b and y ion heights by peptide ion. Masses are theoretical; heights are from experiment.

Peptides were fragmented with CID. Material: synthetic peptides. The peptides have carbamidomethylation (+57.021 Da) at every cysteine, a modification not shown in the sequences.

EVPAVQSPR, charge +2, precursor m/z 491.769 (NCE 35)
[175.119:1] <y1>;
[229.118:3] <b2>;
[244.135:1] <y4^2>;
[272.172:2] <y2>;
[326.171:1] <b3>;
[329.188:1] <y6^2>;
[359.204:8] <y3>;
[377.714:100] <y7^2>;
[397.208:1] <b4>;
[427.248:1] <y8^2>;
[487.262:3] <y4>;
[496.277:1] <b5>;
[586.331:2] <y5>;
[624.335:1] <b6>;
[657.368:1] <y6>;
[711.367:1] <b7>;
[754.421:11] <y7>;
[808.420:1] <b8>;
[853.489:1] <y8>

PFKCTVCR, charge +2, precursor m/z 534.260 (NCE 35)
[175.119:4] <y1>;
[245.128:16] <b2>;
[267.131:1] <b4^2>;
[268.136:1] <y4^2>;
[335.150:6] <y2>;
[348.152:1] <y5^2>;
[367.189:1] <b6^2>;
[373.223:12] <b3>;
[412.199:57] <y6^2>;
[434.218:7] <y3>;
[447.204:1] <b7^2>;
[485.733:49] <y7^2>;
[535.266:1] <y4>;
[634.302:2] <b5>;
[695.296:100] <y5>;
[733.370:4] <b6>;
[823.391:56] <y6>;
[893.401:4] <b7>;
[970.460:7] <y7>

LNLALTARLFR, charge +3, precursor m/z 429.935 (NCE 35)
[175.119:2] <y1>;
[218.139:1] <y3^2>;
[228.134:28] <b2>;
[296.190:2] <y4^2>;
[322.187:2] <y2>;
[341.218:9] <b3>;
[382.232:17] <y6^2>;
[412.255:30] <b4>;
[435.271:1] <y3>;
[438.774:80] <y7^2>;
[474.293:76] <y8^2>;
[525.340:1] <b5>;
[530.835:100] <y9^2>;
[587.856:50] <y10^2>;
[591.373:1] <y4>;
[626.387:1] <b6>;
[662.410:1] <y5>;
[763.457:1] <y6>;
[947.578:1] <y8>